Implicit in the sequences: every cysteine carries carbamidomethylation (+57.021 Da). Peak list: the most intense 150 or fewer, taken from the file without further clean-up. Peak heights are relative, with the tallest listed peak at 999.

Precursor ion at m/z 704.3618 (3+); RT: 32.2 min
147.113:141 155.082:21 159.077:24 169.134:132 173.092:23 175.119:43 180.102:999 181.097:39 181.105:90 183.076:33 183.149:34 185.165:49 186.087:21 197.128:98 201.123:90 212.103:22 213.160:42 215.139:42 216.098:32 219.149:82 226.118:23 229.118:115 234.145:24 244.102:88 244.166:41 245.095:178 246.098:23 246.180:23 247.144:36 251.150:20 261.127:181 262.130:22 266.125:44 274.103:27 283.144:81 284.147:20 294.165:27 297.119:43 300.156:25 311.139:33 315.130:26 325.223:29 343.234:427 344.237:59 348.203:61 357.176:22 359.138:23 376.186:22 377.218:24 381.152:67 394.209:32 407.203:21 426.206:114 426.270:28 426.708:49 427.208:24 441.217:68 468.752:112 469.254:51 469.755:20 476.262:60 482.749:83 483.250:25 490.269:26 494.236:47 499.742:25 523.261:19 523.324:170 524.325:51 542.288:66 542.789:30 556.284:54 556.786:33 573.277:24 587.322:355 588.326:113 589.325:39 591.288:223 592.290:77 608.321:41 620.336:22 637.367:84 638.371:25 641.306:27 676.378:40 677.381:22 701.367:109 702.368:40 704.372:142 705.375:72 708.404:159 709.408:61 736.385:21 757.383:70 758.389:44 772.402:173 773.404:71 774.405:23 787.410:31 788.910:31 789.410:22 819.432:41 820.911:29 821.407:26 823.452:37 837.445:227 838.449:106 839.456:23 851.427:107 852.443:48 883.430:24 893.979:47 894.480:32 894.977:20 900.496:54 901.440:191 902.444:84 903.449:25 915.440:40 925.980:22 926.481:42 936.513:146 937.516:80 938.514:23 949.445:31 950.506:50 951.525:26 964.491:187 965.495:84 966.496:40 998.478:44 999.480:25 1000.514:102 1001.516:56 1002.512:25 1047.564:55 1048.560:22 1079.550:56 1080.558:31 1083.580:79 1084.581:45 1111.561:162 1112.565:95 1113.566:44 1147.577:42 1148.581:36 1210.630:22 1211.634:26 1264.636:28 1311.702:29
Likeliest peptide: LM(ox)PLHQDLFVEANPM(ox)PVK (very strong, 99%)
Molecular formula: C95H151N23O27S2
Calculated monoisotopic mass: 2110.0591 Da
Precursor mass error: +2.1 ppm
Explained intensity: 62%
Cleavages seen: 15 of 17
Protein match: 4-hydroxy-tetrahydrodipicolinate synthase (dapA, B6EJT2)
Neutral mass: 2110.064 Da
Order taken from the database: L1-M2, P3-L4
Peak annotations:
y1+ 147.113
y2+ 246.180
y3+ 343.234
y4+ 490.269
y5+ 587.322
y5++ 294.165
y6+ 701.367
y7+ 772.402
y8+ 901.440
y9+ 1000.514
y10+ 1147.577
y14++ 820.911
y16++ 925.980
b2+ 261.127
b5+ 608.321
b6+ 736.385
b7++ 426.206
b8+ 964.491
b8++ 482.749
b9+ 1111.561
b9++ 556.284
b10+ 1210.630
y3-H2O+ 325.223
y4-CH4SO+ 426.270
y5-CH4SO+ 523.324
y6-CH4SO+ 637.367
y7-CH4SO+ 708.404
y8-CH4SO+ 837.445
y8-H2O+ 883.430
y9-CH4SO+ 936.513
y10-CH4SO+ 1083.580
y12-CH4SO+ 1311.702
y14-CH4SO++ 788.910
y16-CH4SO++ 893.979
b2-CH4SO+ 197.128
b7-CH4SO+ 787.410
b8-CH4SO+ 900.496
b9-CH4SO+ 1047.564
int. EAN-H2O 297.119
int. VEA 300.156
int. EAN 315.130
int. PLH 348.203
int. QDL 357.176
int. NPM(ox) 359.138
int. DLF 376.186
int. HQD 381.152
int. PM(ox)PV 441.217
int. PLHQ 476.262
int. LHQD 494.236
int. PLHQD 591.288
int. PLHQDL 704.372
b2+ isotope 262.130
y3+ isotope 344.237
b7++ isotope 426.708
b7++ 2nd isotope 427.208
b8++ isotope 483.250
y5-CH4SO+ isotope 524.325
b9++ isotope 556.786
y5+ isotope 588.326
y5+ 2nd isotope 589.325
y6-CH4SO+ isotope 638.371
y6+ isotope 702.368
int. PLHQDL isotope 705.375
y7-CH4SO+ isotope 709.408
y7+ isotope 773.404
y7+ 2nd isotope 774.405
y14-CH4SO++ isotope 789.410
y14++ isotope 821.407
y8-CH4SO+ isotope 838.449
y8-CH4SO+ 2nd isotope 839.456
y16-CH4SO++ isotope 894.480
y16-CH4SO++ 2nd isotope 894.977
y8+ isotope 902.444
y8+ 2nd isotope 903.449
y16++ isotope 926.481
y9-CH4SO+ isotope 937.516
y9-CH4SO+ 2nd isotope 938.514
b8+ isotope 965.495
b8+ 2nd isotope 966.496
y9+ isotope 1001.516
y9+ 2nd isotope 1002.512
b9-CH4SO+ isotope 1048.560
y10-CH4SO+ isotope 1084.581
b9+ isotope 1112.565
b9+ 2nd isotope 1113.566
y10+ isotope 1148.581
b10+ isotope 1211.634
Probable second peptide in the scan: AHGSLGYCTLVLDEATGESK (3+), giving y2+ 234.145, b3+ 266.125, b6+ 523.261, y6+ 592.290, y9+ 949.445

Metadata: This one is from Aliivibrio salmonicida LFI1238. Experimental condition: strain: LFI1238; medium: minimal medium with 1% beta-chitin as sole carbon source; time: mid-exponential phase. The enzyme used for digestion was trypsin. Fragment spectra were generated by HCD and measured on Q Exactive.